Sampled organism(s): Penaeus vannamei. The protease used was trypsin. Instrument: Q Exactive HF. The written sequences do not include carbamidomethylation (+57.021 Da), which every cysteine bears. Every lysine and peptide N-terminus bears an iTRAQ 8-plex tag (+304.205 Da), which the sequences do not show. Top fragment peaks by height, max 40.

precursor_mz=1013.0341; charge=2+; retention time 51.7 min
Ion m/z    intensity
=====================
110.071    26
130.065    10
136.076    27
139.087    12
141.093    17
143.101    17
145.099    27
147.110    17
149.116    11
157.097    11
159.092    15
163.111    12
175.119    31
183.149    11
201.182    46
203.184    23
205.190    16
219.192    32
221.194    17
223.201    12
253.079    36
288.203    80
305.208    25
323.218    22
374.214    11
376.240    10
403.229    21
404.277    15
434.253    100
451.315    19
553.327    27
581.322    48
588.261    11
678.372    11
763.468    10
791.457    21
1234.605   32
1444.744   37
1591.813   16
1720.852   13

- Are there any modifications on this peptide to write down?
  No, there is none to report.

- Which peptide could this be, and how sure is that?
  EFPLPAGTYNLDDLR (prob. 99%)

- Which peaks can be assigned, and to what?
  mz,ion
136.08,immonium Y
175.12,y1
288.20,y2
403.23,y3
434.25,b1
553.33,a2
581.32,b2
678.37,b3
763.47,a4
791.46,b4
1234.61,y11
1444.74,y13
1591.81,y14
1720.85,b13-17

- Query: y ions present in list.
  y1, y2, y3, y11, y13 and y14.

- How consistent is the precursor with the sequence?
  A theoretical m/z of 1013.0334 puts the error at +0.7 ppm.

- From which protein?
  General transcription and DNA repair factor IIH helicase subunit XPD (C7M84_022071, A0A423U7Q7), residues 167 to 181.

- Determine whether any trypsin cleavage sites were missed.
  No.